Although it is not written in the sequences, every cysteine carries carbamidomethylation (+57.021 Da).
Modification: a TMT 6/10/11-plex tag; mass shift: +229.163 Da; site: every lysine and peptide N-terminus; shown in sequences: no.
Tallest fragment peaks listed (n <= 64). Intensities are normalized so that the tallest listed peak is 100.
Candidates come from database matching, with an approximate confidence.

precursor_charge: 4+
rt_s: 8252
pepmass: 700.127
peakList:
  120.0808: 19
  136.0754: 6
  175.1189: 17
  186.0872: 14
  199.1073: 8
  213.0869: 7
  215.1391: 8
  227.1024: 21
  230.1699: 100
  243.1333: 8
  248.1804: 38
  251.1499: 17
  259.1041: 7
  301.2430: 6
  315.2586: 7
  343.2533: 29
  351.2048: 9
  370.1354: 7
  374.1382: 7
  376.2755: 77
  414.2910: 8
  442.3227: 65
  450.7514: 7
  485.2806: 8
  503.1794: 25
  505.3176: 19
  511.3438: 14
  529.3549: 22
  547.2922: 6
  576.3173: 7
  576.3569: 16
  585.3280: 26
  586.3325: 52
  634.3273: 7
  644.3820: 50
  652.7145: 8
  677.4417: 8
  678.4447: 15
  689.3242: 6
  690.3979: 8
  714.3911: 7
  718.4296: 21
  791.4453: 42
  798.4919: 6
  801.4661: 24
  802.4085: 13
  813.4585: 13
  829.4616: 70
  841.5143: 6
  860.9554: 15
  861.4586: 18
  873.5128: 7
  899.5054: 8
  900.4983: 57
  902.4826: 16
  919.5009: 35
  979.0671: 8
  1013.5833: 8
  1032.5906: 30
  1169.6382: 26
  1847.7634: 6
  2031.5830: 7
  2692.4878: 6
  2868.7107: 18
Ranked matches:
1. LVSDGQALPEM[Oxidation]EIHLQTNAEK - 99%
Chemical formula: C115[13C]8H203N29[15N]2O40S
Calculated mass: 2796.4733 Da
Bonds covered: 15 of 20
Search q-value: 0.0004
Protein match: Heat shock protein 75 kDa, mitochondrial (TRAP1, Q12931)
Position in protein: 131-151
Stretches of unproven order: G5-Q6, P9-I13
Peak labels:
- int. GQ, 186.0872
- int. PE-CO, 199.1073
- int. EI-CO, 215.1391
- int. PE, 227.1024
- cleaved tag, 230.1699
- int. EI, 243.1333
- int. IH, 251.1499
- a1, 315.2586
- b1, 343.2533
- int. PEM[Oxidation], 374.1382
- y1, 376.2755
- b2, 442.3227
- int. PEM[Oxidation]E, 503.1794
- y2, 505.3176
- b3-H2O, 511.3438
- b3, 529.3549
- y8-H2O++, 576.3173
- y3, 576.3569
- y8++, 585.3280
- b4, 644.3820
- y4, 690.3979
- y5, 791.4453
- a6, 801.4661
- b6, 829.4616
- b7, 900.4983
- y6-NH3, 902.4826
- y6, 919.5009
- b8, 1013.5833
- y7, 1032.5906
- y8, 1169.6382

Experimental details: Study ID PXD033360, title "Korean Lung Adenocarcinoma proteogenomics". The sample comes from Homo sapiens. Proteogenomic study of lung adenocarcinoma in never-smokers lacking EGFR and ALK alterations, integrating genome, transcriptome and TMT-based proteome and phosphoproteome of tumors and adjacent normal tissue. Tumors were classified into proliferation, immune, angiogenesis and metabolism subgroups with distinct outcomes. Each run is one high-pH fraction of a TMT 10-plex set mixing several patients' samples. Recorded for this sample: material: lung tissue; clinical group: never-smoker lung adenocarcinoma without EGFR or ALK alteration; extract: tryptic peptides, high-pH reversed-phase fraction, global proteome; fraction: 5. Protein digestion was performed with trypsin. The fragmentation method was HCD, and the measurements were made on Q Exactive.